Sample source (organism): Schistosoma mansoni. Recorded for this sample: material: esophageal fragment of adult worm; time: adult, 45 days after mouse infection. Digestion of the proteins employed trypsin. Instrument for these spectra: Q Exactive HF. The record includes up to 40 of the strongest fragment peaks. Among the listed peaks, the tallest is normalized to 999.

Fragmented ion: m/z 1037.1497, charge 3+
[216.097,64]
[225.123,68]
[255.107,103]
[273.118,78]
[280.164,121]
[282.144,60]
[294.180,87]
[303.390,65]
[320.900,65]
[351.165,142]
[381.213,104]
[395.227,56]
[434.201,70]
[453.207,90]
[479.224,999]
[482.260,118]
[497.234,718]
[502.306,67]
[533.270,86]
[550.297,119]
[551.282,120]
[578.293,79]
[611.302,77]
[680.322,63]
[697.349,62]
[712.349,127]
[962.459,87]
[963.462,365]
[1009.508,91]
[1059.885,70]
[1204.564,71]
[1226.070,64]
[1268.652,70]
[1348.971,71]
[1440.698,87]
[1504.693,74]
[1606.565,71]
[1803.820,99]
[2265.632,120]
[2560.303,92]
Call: [-17.0265]-QIGNTVTPTVTFTM[+15.9949]DGDKMTM[+15.9949]LTESTFK (0.55); alternatively [-17.0265]-QIGNTVTPTVTFTM[+15.9949]DGDKM[+15.9949]TMLTESTFK (0.35)
The peaks do not settle the modification site.
Organism: Schistosoma mansoni
Measured neutral mass: 3108.427 Da
Labelled peaks (first sequence): int(NT) = 216.097, b2 = 225.123, int(GNT-H2O) = 255.107, int(GNT) = 273.118, b3 = 282.144, y2 = 294.180, y3 = 395.227, b5-H2O = 479.224, y4 = 482.260, b5 = 497.234, b6-H2O = 578.293, y5 = 611.302, b7-NH3 = 680.322, b7 = 697.349, y6 = 712.349, y10 = 1204.564, y11-CH4SO = 1268.652, y13-CH4SO = 1440.698, y13 = 1504.693, y16-CH4SO = 1803.820